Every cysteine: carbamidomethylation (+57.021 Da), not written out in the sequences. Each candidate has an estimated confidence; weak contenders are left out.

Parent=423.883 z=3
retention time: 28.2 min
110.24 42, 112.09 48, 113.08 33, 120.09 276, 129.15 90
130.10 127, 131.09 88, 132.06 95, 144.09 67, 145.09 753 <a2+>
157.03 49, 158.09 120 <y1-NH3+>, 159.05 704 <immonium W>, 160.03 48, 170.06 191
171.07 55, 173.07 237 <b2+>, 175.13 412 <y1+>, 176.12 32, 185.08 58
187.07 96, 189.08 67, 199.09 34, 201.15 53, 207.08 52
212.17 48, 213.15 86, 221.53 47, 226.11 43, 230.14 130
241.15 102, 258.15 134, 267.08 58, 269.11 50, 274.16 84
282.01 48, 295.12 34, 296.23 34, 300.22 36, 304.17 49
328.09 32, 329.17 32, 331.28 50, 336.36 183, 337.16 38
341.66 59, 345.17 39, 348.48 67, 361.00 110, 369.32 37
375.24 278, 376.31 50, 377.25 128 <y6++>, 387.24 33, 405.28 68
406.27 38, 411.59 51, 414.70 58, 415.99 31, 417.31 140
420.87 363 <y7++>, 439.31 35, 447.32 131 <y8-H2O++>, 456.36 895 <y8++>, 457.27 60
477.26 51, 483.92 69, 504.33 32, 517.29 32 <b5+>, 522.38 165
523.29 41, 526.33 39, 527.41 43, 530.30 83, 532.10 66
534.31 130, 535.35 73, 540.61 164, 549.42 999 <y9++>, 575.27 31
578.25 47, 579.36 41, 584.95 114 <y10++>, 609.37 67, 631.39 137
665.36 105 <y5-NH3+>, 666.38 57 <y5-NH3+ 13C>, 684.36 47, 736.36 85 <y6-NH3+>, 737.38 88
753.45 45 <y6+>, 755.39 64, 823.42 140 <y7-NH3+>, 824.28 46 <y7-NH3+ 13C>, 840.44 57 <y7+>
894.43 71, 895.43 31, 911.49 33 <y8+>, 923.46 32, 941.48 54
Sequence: TAWASASTYRR
Match confidence: 99%
Other possibilities: -
Molecular formula: C55H84N18O17
Intensity explained: 49%
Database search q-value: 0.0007

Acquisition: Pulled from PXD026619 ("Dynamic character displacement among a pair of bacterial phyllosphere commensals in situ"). Species in the dataset: Rhizobium sp. Leaf68 and Sphingomonas sp. Leaf257. The protease here was trypsin. Spectra from Orbitrap Fusion, fragmentation method HCD. MS2 resolution: low (0.5 m/z tolerance).